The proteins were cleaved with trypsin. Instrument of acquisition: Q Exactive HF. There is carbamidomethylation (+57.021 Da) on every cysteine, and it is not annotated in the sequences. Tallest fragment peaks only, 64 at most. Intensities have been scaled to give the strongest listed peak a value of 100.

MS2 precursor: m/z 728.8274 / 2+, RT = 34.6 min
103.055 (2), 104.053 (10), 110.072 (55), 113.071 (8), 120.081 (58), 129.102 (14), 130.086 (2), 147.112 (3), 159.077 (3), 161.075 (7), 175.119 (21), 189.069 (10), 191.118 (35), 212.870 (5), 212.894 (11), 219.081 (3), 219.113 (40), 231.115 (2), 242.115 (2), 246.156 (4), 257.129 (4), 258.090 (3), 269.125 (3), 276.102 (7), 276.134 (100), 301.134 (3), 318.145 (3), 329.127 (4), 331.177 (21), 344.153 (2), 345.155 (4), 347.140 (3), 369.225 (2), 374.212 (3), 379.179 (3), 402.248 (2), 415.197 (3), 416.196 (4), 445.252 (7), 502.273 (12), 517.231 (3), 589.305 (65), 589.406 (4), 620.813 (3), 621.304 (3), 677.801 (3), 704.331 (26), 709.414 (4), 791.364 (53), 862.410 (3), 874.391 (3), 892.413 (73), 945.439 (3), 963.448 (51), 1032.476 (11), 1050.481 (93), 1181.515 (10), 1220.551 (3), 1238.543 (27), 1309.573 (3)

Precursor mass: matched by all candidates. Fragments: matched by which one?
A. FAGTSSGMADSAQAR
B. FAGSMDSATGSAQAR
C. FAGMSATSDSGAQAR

Candidate C.

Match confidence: near certain
Explained peaks: 104.053 [imm M], 120.081 [imm F], 159.077 [SA internal], 161.075 [GM-CO internal], 175.119 [y1], 189.069 [GM internal], 191.118 [a2], 219.081 [MS internal], 219.113 [b2], 246.156 [y2], 258.090 [GMS-H2O internal], 276.102 [GMS internal], 276.134 [b3], 344.153 [y7-NH3 2+], 347.140 [AGMS internal], 374.212 [y3], 445.252 [y4], 502.273 [y5], 517.231 [y11-NH3 2+], 589.305 [y6], 704.331 [y7], 791.364 [y8], 892.413 [y9], 945.439 [y10-H2O], 963.448 [y10], 1032.476 [y11-H2O], 1050.481 [y11], 1181.515 [y12], 1238.543 [y13], 1309.573 [y14]